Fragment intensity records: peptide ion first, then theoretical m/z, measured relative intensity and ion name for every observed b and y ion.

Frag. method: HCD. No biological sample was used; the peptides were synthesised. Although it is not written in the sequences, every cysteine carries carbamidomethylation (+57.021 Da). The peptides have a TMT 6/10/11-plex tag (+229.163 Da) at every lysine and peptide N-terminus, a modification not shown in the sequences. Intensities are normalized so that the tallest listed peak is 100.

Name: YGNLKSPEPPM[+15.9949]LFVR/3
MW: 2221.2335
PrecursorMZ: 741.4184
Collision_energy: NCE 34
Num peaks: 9
175.119 29 y1
393.234 12 b1
517.824 35 b5^2
561.340 47 b6^2
564.298 6 b3
674.387 100 b8^2
677.382 6 b4
722.914 12 b9^2
875.481 12 y7

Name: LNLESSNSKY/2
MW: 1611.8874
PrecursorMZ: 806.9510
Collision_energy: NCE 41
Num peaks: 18
182.081 6 y1
343.254 64 b1
457.297 100 b2
539.339 27 y2
570.381 33 b3
626.371 28 y3
699.424 61 b4
716.414 7 b9^2
740.414 19 y4
786.456 22 b5
827.446 18 y5
873.488 16 b6
914.478 37 y6
987.531 19 b7
1043.521 22 y7
1074.563 18 b8
1156.605 7 y8
1270.648 14 y9

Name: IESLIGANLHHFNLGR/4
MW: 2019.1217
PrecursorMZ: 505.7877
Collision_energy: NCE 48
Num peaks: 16
175.119 17 y1
232.140 7 y2
343.254 40 b1
345.224 6 y3
372.201 12 y6^2
440.730 5 y7^2
459.267 15 y4
472.297 87 b2
559.329 100 b3
606.336 46 y5
618.323 3 y11^2
672.413 27 b4
743.395 53 y6
842.518 1 b6
880.454 18 y7
993.538 2 y8

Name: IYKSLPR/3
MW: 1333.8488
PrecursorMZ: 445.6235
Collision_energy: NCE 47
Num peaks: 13
175.119 100 y1
193.132 2 y3^2
272.172 69 y2
343.254 88 b1
385.256 17 y3
415.276 3 y5^2
432.291 53 b3^2
472.288 24 y4
475.807 31 b4^2
496.808 9 y6^2
506.318 32 b2
532.349 2 b5^2
992.609 2 y6

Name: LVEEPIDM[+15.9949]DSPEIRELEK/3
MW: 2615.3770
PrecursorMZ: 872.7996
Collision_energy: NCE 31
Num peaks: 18
343.254 14 b1
376.276 7 y1
442.323 11 b2
508.819 18 y6^2
571.365 11 b3
621.866 7 y8^2
665.382 100 y9^2
700.408 25 b4
747.445 4 y4
796.414 18 y11^2
910.545 4 b6
958.995 11 y14^2
1023.517 4 y15^2
1025.572 21 b7
1056.540 4 b16^2
1088.038 4 y16^2
1137.572 7 y17^2
1287.634 14 b9

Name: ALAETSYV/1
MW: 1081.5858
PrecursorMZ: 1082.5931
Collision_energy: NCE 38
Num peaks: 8
281.150 3 y2
301.207 100 b1
414.291 83 b2
485.328 59 b3
614.371 57 b4
715.419 22 b5
802.451 12 b6
965.514 2 b7

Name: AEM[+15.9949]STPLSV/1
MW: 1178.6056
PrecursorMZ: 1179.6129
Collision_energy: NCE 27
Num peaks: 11
301.207 7 b1
415.255 10 y4
430.250 17 b2
516.303 2 y5
577.285 12 b3
664.317 16 b4
750.370 1 y7
765.365 100 b5
879.413 1 y8
975.502 25 b7
1062.534 20 b8

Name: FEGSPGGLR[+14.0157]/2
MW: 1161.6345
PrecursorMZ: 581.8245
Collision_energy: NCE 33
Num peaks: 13
189.135 97 y1
302.219 7 y2
377.239 43 b1
506.281 56 b2
513.314 26 y5
563.303 16 b3
600.346 11 y6
650.335 80 b4
657.368 68 y7
786.410 71 y8
804.409 21 b6
861.430 100 b7
974.514 92 b8

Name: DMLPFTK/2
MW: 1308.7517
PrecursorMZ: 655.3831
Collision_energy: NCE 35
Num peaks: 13
345.197 43 b1
361.226 1 y4^2
376.276 17 y1
476.238 63 b2
477.323 17 y2
589.322 65 b3
624.392 9 y3
686.374 4 b4
721.445 100 y4
833.443 7 b5
834.529 12 y5
934.491 4 b6
965.569 12 y6